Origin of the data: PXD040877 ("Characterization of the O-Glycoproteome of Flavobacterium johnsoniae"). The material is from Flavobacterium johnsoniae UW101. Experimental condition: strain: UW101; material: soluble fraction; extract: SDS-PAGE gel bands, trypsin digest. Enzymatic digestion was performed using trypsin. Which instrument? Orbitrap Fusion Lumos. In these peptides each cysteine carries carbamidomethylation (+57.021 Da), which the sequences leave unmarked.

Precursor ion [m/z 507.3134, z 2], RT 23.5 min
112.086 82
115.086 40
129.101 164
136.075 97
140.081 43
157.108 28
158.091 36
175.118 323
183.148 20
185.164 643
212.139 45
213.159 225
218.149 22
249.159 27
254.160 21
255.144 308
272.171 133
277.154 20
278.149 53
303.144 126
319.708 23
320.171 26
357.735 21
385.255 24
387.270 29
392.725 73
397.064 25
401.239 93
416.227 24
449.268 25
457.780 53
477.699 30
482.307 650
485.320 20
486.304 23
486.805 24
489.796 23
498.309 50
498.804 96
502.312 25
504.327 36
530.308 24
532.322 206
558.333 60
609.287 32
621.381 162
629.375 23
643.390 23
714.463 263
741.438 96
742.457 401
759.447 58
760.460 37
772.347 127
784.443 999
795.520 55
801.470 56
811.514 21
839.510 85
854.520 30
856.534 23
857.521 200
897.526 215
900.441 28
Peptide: VIYRPIPR
Est. probability: 99%
Mods: none; Elemental formula: C48H80N14O10; Error: -5.9 ppm; Intensity explained: 78%; Backbone bonds with an ion: 7 of 7; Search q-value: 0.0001; Protein: Metallophosphoesterase (Fjoh_4929, A5FA43); Organism: Flavobacterium johnsoniae; Residues whose order the peaks leave open: none
Fragment annotation: 175.118: y1, 272.171: y2, 385.255: y3, 482.307: y4, 319.708: y5^2+, 801.470: y6, 401.239: y6^2+, 457.780: y7^2+, 213.159: b2, 532.322: b4, 629.375: b5, 742.457: b6, 839.510: b7, 157.108: y1-18, 158.091: y1-17, 254.160: y2-18, 255.144: y2-17, 621.381: y5-17, 784.443: y6-17, 392.725: y6-17^2+, 897.526: y7-17, 449.268: y7-17^2+, 185.164: a2, 504.327: a4, 714.463: a6, 811.514: a7, 498.309: parent-18^2+, 498.804: parent-17^2+, 249.159: int. IY-28, 277.154: int. IY, 320.171: int. YR, 530.308: int. IYRP, 112.086: imm. R-17, 136.075: imm. Y